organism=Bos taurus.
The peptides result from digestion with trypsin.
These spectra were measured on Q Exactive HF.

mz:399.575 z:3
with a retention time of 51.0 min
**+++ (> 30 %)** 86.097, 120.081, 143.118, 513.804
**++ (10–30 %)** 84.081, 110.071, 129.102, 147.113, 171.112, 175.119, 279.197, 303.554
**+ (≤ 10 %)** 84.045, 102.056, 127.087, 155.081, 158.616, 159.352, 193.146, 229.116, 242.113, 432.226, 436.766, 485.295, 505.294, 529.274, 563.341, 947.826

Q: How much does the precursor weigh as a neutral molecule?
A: 1195.703 Da, where the mass equals 3 times (m/z − 1.00728).

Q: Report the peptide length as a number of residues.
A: The peptide has 11 residues.

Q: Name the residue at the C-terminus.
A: Arginine [R].

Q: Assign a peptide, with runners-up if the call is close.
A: AVGPSLDLLRR
Assignment confidence: very strong

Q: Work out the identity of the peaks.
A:
| m/z | ion |
|---|---|
| 175.119 | y_1 |
| 279.197 | y_4²⁺ |
| 436.766 | y_7²⁺ |
| 485.295 | y_8²⁺ |
| 513.804 | y_9²⁺ |
| 563.341 | y_10²⁺ |
| 171.112 | b_2 |
| 505.294 | y_9-NH3²⁺ |
| 143.118 | a_2 |
| 127.087 | int(GP-CO) |
| 155.081 | int(GP) |
| 229.116 | int(LD) |
| 242.113 | int(GPS) |
| 86.097 | L/I immonium |

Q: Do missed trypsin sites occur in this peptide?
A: Yes, 1; the enzyme did not cut after R10.

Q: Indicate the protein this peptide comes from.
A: Protein FAM151A (FAM151A, F1N3E9), residues 150 to 160.

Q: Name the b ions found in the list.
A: b2.

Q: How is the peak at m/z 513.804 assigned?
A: The ion at m/z 513.804 is y_9²⁺, corresponding to the last 9 residues (GPSLDLLRR), charge 2+.